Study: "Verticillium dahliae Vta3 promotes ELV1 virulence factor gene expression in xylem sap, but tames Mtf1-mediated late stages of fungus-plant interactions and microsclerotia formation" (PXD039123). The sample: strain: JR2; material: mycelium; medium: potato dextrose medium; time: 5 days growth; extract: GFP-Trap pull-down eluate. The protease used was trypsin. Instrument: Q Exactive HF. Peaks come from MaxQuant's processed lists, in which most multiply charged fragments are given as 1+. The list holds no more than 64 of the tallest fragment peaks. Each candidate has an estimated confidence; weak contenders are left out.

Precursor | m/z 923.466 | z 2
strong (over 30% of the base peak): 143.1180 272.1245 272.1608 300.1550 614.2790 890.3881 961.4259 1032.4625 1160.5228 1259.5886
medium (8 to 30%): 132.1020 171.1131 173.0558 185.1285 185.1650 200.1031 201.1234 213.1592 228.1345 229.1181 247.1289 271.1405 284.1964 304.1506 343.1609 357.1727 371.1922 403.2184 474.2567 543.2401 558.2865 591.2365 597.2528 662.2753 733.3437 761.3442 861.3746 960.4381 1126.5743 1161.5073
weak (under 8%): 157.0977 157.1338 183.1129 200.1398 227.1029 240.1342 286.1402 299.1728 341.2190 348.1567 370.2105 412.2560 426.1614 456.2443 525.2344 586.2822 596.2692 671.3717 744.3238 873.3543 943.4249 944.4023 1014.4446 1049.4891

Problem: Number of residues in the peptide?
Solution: 18 residues in total.

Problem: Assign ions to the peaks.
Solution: 132.1020 y1 +L | 247.1289 y2 +D | 304.1506 y3 +G | 403.2184 y4 +V | 474.2567 y5 +A | 171.1131 b1 +(cam)-L | 300.1550 b2 +E | 371.1922 b3 +A | 543.2401 b5 +GD | 614.2790 b6 +A | 761.3442 b7 +F | 890.3881 b8 +E | 961.4259 b9 +A | 1032.4625 b10 +A | 1160.5228 b11 +Q | 1259.5886 b12 +V | 229.1181 y2-H2O | 286.1402 y3-H2O | 456.2443 y5-H2O | 525.2344 b5-H2O | 596.2692 b6-H2O | 1014.4446 b10-H2O | 143.1180 a1 | 272.1608 a2 | 586.2822 a6 | 157.0977 int(VG) | 157.1338 int(IA-CO) | 173.0558 int(GD) | 185.1285 int(IA) | 185.1650 int(VI-CO) | 200.1031 int(AQ) | 200.1398 int(QV-CO) | 213.1592 int(VI) | 228.1345 int(QV) | 271.1405 int(AAQ) | 272.1245 int(EAA) | 284.1964 int(VIA) | 299.1728 int(AQV) | 341.2190 int(QVI) | 343.1609 int(AVGD) | 348.1567 int(AFE) | 370.2105 int(AAQV) | 412.2560 int(AQVI)

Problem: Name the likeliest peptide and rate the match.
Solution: (cam)-LEAGDAFEAAQVIAVGDL
Probability correct: 85%
Other possibilities: none of these (15%)

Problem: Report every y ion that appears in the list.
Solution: y1, y2, y3, y4 and y5.